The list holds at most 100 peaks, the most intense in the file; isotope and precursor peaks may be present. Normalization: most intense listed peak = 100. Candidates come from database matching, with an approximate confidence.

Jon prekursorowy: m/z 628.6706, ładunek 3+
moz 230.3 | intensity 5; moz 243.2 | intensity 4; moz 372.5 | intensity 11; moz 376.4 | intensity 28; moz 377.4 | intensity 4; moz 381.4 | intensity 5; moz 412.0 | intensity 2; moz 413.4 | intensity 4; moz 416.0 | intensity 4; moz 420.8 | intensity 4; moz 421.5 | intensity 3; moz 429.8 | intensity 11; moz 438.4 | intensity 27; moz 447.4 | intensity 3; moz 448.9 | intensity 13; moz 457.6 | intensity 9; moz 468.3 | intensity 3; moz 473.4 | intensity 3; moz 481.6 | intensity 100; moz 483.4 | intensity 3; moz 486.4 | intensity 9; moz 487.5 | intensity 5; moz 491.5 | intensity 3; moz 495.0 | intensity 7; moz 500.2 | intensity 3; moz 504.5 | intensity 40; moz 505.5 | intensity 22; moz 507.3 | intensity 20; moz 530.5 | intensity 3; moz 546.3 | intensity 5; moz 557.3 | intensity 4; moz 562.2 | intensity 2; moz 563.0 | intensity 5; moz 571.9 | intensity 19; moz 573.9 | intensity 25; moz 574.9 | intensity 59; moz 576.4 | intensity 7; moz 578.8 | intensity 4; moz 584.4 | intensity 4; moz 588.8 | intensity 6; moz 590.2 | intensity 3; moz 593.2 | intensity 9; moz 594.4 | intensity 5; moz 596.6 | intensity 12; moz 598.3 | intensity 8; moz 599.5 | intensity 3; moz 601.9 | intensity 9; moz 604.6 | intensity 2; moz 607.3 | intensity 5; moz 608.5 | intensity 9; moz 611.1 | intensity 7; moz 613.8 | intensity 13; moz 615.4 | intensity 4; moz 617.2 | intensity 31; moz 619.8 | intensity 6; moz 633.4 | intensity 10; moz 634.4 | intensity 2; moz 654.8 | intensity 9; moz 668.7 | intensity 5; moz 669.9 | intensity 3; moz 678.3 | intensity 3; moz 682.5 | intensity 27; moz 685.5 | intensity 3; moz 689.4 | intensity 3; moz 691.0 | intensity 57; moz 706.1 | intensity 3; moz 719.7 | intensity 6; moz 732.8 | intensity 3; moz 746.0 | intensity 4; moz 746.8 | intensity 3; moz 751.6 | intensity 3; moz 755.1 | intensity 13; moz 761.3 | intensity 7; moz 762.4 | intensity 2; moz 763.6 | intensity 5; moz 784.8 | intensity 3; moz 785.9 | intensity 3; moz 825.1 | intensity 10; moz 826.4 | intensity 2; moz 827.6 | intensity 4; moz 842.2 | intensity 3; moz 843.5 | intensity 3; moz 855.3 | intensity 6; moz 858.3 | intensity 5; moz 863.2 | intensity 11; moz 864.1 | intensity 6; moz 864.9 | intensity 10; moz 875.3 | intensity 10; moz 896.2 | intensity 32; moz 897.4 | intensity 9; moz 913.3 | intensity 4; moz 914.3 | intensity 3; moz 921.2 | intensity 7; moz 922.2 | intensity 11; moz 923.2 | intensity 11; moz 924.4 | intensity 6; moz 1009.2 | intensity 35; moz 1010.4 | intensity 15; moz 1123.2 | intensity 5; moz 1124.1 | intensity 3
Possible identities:
1. [TMT6plex]-VM[Oxidation]SDFAINQEQK[TMT6plex] [99%]
Theoretical neutral mass: 1882.9864 Da
Bonds covered: 7 of 11
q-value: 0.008
Protein: Small ribosomal subunit protein mS39 (PTCD3, Q96EY7)
Taxon: Homo sapiens
Precursor neutral mass: 1882.990 Da
What each peak is: 376.4 (y1), 377.4 (y1 13C), 438.4 (y5++), 448.9 (b6++), 504.5 (y2), 615.4 (y3-H2O), 617.2 (b9-H2O++), 633.4 (y3), 634.4 (y3 13C), 678.3 (b4), 691.0 (b10++), 755.1 (b11++), 761.3 (y4), 762.4 (y4 13C), 875.3 (y5), 896.2 (b6), 897.4 (b6 13C)

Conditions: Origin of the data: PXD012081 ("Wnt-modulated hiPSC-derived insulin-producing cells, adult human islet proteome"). Species sampled: Homo sapiens. Sample conditions: run type: fraction series; material: hiPSC-derived pancreatic endocrine cells and adult pancreatic islets (mixed in TMT pool); extract: basic pH reversed-phase peptide fraction. The protease used was trypsin. Precursors were fragmented using CID; instrument: Orbitrap Fusion. MS2 resolution: low (0.5 m/z tolerance).